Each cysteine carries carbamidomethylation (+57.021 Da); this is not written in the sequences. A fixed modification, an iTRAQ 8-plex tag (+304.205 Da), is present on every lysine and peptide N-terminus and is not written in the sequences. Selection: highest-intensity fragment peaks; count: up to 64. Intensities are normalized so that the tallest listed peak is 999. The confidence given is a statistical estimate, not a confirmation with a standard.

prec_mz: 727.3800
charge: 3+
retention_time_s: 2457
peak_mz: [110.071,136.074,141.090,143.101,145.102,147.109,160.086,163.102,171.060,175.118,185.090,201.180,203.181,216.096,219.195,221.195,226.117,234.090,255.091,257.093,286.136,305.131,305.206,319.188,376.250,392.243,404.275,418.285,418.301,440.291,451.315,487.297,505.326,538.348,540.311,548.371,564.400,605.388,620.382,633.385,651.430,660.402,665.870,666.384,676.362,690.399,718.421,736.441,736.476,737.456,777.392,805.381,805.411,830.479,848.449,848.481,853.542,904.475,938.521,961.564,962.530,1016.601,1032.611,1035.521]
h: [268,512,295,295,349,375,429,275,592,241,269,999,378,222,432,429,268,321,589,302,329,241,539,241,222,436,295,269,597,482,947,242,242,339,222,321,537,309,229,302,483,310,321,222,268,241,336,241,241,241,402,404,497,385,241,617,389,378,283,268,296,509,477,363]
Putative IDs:
  AQDGEVMEYTTILHLR | 0.99
Mods: only the fixed ones; Formula: C88[13C]7H154N25[15N]O30S; Precursor mass error: -3.1 ppm; From protein: Leucine-rich repeats and immunoglobulin-like domains protein 1 (Lrig1, P70193); Residues: 552-567; Neutral mass: 2179.118 Da; Residues whose order the peaks leave open: Q2-G4, L13-L15
Fragment annotation: 110.071 = imm H | 136.074 = imm Y | 175.118 = y1 | 376.250 = b1 | 538.348 = y4 | 651.430 = y5 | 676.362 = b4 | 805.411 = b5 | 853.542 = y7 | 904.475 = b6 | 1016.601 = y8 | 1035.521 = b7

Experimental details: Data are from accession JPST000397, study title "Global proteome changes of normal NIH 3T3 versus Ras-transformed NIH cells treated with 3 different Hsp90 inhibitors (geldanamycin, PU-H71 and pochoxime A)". The sample was taken from Mus musculus. Sample conditions: material: cultured fibroblast cells; time: 24 h treatment; medium: DMEM with 10% fetal bovine serum; mixed in run: normal NIH-3T3 and Ras-transformed NIH-3T3 cells treated with vehicle (DMSO), geldanamycin, PU-H71 or pochoxime A. The sample was digested using trypsin. The instrument was TripleTOF 5600.